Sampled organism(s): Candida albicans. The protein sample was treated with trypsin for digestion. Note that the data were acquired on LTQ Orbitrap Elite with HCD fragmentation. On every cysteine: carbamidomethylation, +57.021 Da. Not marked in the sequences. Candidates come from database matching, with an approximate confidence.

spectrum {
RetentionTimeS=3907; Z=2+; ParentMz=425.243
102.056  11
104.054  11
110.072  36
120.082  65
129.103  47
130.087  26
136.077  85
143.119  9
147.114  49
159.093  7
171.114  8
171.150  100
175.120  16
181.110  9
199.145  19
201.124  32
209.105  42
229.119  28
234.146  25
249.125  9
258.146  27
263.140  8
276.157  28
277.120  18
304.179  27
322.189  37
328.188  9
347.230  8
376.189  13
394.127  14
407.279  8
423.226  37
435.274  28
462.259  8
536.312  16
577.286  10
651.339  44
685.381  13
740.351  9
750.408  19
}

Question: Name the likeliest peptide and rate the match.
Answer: VVDIFEK (confident)

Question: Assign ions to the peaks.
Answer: 147.114 -> y1 | 276.157 -> y2 | 423.226 -> y3 | 536.312 -> y4 | 651.339 -> y5 | 750.408 -> y6 | 199.145 -> b2 | 129.103 -> y1-H2O | 130.087 -> y1-NH3 | 258.146 -> y2-H2O | 171.150 -> a2 | 201.124 -> internal-DI-CO | 229.119 -> internal-DI | 249.125 -> internal-FE-CO | 277.120 -> internal-FE | 328.188 -> internal-VDI | 376.189 -> internal-DIF | 102.056 -> Imm-E | 120.082 -> Imm-F
Probable second peptide in the scan: HALIVYDDLSK [z=3] - 209.105 -> b2 | 234.146 -> y2 | 322.189 -> b3 | 347.230 -> y3 | 435.274 -> b4 | 462.259 -> y4 | 577.286 -> y5 | 740.351 -> y6